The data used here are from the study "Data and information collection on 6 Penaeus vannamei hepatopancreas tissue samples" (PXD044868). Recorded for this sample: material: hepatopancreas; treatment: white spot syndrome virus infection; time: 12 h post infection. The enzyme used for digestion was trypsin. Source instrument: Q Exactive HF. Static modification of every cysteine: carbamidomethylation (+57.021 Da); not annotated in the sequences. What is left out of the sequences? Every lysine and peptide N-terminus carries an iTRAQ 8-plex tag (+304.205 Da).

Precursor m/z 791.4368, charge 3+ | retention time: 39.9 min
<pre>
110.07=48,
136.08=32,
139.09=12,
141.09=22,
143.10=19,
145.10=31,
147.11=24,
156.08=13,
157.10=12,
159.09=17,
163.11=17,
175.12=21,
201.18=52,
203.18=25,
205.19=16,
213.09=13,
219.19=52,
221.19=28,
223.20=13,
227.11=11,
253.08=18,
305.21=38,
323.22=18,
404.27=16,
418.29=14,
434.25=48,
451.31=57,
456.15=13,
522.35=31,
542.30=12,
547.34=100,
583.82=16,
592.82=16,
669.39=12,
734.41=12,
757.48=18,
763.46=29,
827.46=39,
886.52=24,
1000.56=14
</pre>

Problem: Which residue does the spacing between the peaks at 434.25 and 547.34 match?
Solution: The match is leucine or isoleucine (L/I): gap 113.09, residue mass 113.08.

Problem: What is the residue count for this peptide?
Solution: Its length is 16 residues.

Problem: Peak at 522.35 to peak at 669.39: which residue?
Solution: The distance between the peaks is 147.04, which fits the residue mass of methionine (M) with oxidation, 147.04.

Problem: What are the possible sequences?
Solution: EIPLENTTETLGTM(+15.99)AK - 0.99

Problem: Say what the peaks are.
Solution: y1 (451.31), y2 (522.35), y3 (669.39), y5 (827.46), b1 (434.25), b2 (547.34), b4 (757.48), b5 (886.52), b6 (1000.56), y5-64 (763.46)

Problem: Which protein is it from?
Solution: CYRIA/CYRIB Rac1 binding domain-containing protein (C7M84_008367, A0A3R7QNP3), residues 223 to 238.

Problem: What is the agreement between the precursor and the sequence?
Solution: Referenced to the computed m/z of 791.4328, the error is +5.0 ppm.